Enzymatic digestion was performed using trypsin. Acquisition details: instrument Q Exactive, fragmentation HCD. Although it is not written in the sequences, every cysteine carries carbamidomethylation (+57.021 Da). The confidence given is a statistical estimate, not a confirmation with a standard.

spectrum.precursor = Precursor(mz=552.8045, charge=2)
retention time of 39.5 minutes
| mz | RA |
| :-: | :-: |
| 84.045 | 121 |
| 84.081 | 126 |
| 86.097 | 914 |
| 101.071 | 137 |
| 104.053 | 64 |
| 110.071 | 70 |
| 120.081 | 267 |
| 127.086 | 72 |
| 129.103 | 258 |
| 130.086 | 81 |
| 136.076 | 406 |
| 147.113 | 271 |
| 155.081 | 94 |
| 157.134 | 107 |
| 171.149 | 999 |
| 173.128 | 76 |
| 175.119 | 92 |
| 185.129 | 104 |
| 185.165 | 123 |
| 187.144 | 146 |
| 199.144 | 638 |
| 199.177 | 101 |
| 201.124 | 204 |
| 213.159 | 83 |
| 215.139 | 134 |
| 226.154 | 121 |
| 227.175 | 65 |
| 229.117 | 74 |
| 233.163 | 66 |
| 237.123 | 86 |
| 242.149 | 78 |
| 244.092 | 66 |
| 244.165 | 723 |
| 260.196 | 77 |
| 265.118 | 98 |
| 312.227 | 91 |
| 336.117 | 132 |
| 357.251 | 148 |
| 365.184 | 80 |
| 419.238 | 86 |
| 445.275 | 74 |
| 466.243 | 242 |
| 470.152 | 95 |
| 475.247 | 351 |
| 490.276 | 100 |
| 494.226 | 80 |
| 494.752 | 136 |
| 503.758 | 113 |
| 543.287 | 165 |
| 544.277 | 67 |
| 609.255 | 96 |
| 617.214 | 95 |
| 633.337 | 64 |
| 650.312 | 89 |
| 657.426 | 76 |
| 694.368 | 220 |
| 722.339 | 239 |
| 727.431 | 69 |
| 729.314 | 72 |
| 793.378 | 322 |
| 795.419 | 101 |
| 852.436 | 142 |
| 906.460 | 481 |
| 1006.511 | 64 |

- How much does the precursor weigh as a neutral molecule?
  Applying (m/z − 1.00728) × 2 yields 1103.594 Da.

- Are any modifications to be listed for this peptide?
  Modifications to report: none.

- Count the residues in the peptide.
  Residue count: 10.

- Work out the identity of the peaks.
  immonium E-H2O: 84.045
immonium K-NH3: 84.081
immonium L/I: 86.097
immonium M: 104.053
y1-H2O: 129.103
y1-NH3: 130.086
y1: 147.113
internal-LA-CO: 157.134
a2: 171.149
internal-LA: 185.129
internal-VL-CO: 185.165
b2: 199.144
internal-LD-CO: 201.124
internal-VL: 213.159
internal-LD: 229.117
b3: 312.227
y3: 365.184
y4: 494.226
y9-NH3²⁺: 494.752
y5: 609.255
y6: 722.339
y7: 793.378
y8: 906.460

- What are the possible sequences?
  VVLALDESMK (confidence 99%)

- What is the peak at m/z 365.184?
  At m/z 365.184: y3, corresponding to the last 3 residues (SMK), charge 1+.

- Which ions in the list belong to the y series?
  y1, y3, y4, y5, y6, y7 and y8.

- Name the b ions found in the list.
  b2 and b3.

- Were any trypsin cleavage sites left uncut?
  No missed cleavages.